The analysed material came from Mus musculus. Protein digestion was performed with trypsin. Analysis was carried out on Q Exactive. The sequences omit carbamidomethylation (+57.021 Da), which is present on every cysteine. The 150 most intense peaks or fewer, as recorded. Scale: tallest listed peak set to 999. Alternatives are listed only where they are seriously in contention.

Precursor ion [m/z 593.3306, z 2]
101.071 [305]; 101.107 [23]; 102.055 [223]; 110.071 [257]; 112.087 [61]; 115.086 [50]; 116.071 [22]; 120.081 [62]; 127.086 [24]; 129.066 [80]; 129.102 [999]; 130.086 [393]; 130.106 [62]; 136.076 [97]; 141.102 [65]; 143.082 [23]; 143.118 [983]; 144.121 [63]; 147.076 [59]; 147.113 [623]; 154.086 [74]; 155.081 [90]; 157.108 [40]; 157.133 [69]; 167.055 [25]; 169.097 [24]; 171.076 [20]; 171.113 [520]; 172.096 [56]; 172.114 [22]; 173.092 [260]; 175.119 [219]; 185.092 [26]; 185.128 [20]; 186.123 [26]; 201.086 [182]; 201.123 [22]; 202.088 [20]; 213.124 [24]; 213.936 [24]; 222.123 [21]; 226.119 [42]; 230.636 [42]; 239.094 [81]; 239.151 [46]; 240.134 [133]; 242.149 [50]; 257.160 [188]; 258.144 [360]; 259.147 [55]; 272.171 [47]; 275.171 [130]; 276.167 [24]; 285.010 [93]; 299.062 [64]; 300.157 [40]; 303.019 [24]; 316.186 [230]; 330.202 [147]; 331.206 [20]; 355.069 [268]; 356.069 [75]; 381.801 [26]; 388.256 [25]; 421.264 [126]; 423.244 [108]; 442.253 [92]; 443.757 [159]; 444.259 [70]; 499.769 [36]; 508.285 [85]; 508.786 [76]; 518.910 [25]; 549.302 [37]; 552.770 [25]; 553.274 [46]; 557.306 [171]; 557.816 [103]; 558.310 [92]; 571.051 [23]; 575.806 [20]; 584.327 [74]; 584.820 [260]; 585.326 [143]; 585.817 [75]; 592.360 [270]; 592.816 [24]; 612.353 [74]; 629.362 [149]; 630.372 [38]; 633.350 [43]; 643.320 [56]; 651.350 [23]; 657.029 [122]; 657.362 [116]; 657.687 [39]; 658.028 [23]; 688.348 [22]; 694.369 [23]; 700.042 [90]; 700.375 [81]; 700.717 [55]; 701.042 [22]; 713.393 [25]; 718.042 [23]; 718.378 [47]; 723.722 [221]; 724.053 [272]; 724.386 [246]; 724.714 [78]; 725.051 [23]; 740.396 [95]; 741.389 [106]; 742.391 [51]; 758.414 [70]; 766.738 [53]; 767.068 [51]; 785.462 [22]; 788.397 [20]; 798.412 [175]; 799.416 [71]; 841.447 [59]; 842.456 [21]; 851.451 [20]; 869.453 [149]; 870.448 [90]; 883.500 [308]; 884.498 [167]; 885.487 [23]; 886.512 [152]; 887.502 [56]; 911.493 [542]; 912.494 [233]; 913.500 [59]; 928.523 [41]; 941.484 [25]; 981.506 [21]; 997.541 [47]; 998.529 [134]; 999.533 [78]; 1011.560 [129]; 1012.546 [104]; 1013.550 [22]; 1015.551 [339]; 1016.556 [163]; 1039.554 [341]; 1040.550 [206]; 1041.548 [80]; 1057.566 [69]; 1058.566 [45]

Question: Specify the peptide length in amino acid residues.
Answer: It contains 11 residues.

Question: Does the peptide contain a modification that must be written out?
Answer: Negative.

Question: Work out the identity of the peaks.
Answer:
147.11,y1
275.17,y2
388.26,y3
629.36,y6
785.46,y7
886.51,y8
443.76,y8 2+
1015.55,y9
508.29,y9 2+
557.82,y10 2+
171.11,b2
300.16,b3
557.31,b5
741.39,b7
798.41,b8
911.49,b9
1039.55,b10
129.10,y1-H2O
130.09,y1-NH3
257.16,y2-H2O
258.14,y2-NH3
997.54,y9-H2O
998.53,y9-NH3
499.77,y9-NH3 2+
549.30,y10-NH3 2+
143.12,a2
713.39,a7
883.50,a9
1011.56,a10
584.33,parent-H2O 2+
584.82,parent-NH3 2+
185.09,int PS
242.15,int LQ
101.07,imm Q
101.11,imm K
102.06,imm E
112.09,imm R-NH3
130.11,y1-H2O M+1
144.12,a2 M+1
172.11,b2 M+1
259.15,y2-NH3 M+1
444.26,y8 2+ M+1
508.79,y9 2+ M+1
558.31,b5 M+1
585.33,parent-NH3 2+ M+1
742.39,b7 M+1
799.42,b8 M+1
884.50,a9 M+1
912.49,b9 M+1
913.50,b9 M+2
999.53,y9-NH3 M+1
1016.56,y9 M+1
1040.55,b10 M+1
1041.55,b10 M+2

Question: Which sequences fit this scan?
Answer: AVETRPSGLQK
ID confidence: secure

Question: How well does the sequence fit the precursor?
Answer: Compared with the calculated m/z (593.3329), the error amounts to -4.0 ppm.